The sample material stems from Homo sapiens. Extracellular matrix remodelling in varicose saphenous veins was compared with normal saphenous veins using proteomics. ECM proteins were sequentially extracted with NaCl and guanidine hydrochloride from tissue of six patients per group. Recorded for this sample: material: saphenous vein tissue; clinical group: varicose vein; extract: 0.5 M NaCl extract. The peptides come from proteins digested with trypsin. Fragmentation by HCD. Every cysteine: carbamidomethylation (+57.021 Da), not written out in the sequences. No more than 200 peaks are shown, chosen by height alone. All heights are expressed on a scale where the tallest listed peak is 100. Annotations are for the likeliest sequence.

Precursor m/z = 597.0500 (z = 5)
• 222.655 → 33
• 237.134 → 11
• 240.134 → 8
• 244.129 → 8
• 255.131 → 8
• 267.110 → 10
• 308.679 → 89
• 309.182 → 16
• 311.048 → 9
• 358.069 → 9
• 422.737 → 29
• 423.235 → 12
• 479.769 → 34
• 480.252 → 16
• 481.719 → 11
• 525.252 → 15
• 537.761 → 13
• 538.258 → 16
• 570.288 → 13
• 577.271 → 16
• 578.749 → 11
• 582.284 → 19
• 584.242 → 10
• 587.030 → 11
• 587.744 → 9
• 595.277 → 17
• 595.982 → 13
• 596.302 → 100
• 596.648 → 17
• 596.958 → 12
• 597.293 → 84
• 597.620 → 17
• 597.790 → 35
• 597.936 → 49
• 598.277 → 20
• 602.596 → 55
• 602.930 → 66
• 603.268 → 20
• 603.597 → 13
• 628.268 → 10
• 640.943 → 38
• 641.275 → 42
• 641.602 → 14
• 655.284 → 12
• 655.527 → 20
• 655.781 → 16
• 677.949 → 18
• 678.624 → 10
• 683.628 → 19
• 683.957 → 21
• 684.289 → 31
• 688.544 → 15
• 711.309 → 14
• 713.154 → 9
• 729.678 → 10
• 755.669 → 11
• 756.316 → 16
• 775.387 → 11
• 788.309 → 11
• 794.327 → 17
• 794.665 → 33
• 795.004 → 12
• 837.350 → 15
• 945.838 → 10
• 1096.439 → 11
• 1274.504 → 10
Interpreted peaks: y3++ 222.655, y5++ 308.679, y5++ iso1 309.182, y7++ 422.737, y7++ iso1 423.235, y8++ 480.252, y9++ 537.761, y9++ iso1 538.258, y10++ 595.277, y16+++ 602.596, y16+++ iso1 602.930, y16+++ iso2 603.268, y16+++ iso3 603.597, y17+++ 640.943, y17+++ iso1 641.275, y18+++ 683.628, y18+++ iso1 683.957, y18+++ iso2 684.289, y14-NH3++ 788.309
Proposed peptides: {"NDDQKDTDQDGRGDACDDDIDGDRIR selected as M+1": 0.85}
Modifications: only the fixed ones
Monoisotopic mass: 2979.2133 Da
Share of listed intensity explained: 40%
Species: Homo sapiens